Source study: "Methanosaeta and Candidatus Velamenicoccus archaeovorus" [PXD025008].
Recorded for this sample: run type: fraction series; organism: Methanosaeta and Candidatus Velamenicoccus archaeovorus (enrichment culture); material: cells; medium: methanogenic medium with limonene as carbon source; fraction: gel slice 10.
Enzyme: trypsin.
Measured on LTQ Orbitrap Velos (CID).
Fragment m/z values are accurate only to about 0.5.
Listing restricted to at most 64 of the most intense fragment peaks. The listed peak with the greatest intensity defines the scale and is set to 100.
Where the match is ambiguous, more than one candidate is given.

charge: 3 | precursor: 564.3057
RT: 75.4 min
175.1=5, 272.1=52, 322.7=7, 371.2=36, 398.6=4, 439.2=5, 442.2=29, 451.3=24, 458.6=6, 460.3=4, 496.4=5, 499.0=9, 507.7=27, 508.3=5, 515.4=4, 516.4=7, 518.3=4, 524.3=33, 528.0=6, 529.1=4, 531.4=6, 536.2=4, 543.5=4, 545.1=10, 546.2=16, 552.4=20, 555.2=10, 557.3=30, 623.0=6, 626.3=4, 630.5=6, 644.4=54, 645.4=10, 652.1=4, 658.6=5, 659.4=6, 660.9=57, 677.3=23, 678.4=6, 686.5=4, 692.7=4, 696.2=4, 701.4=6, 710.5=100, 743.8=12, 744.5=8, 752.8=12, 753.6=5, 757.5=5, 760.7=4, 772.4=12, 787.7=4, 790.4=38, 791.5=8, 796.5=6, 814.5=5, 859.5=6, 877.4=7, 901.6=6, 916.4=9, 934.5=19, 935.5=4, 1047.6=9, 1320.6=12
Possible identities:
- VSFTELLSGLSDAVPR	99%
Backbone bonds with an ion: 11 of 15; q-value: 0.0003; Observed mass: 1689.895 Da
Ion assignments:
175.1=5 = y1, 272.1=52 = y2, 322.7=7 = y6++, 371.2=36 = y3, 398.6=4 = ?, 439.2=5 = b8++, 442.2=29 = y4, 451.3=24 = y9++, 458.6=6 = ?, 460.3=4 = ?, 496.4=5 = ?, 499.0=9 = y10-H2O++, 507.7=27 = y10++, 508.3=5 = ?, 515.4=4 = b10-H2O++, 516.4=7 = ?, 518.3=4 = ?, 524.3=33 = b10++, 528.0=6 = ?, 529.1=4 = ?, 531.4=6 = ?, 536.2=4 = a5, 543.5=4 = ?, 545.1=10 = ?, 546.2=16 = b5-H2O, 552.4=20 = ?, 555.2=10 = y11-H2O++, 557.3=30 = y5, 623.0=6 = ?, 626.3=4 = y6-H2O, 630.5=6 = ?, 644.4=54 = y6, 645.4=10 = y6 isotope, 652.1=4 = ?, 658.6=5 = ?, 659.4=6 = b6-H2O, 660.9=57 = b13++, 677.3=23 = b6, 678.4=6 = b6 isotope, 686.5=4 = ?, 692.7=4 = ?, 696.2=4 = ?, 701.4=6 = b14-H2O++, 710.5=100 = b14++, 743.8=12 = y14-H2O++, 744.5=8 = ?, 752.8=12 = y14++, 753.6=5 = ?, 757.5=5 = y7, 760.7=4 = ?, 772.4=12 = b7-H2O, 787.7=4 = ?, 790.4=38 = b7, 791.5=8 = b7 isotope, 796.5=6 = ?, 814.5=5 = y8, 859.5=6 = b8-H2O, 877.4=7 = b8, 901.6=6 = y9, 916.4=9 = b9-H2O, 934.5=19 = b9, 935.5=4 = b9 isotope, 1047.6=9 = b10, 1320.6=12 = b13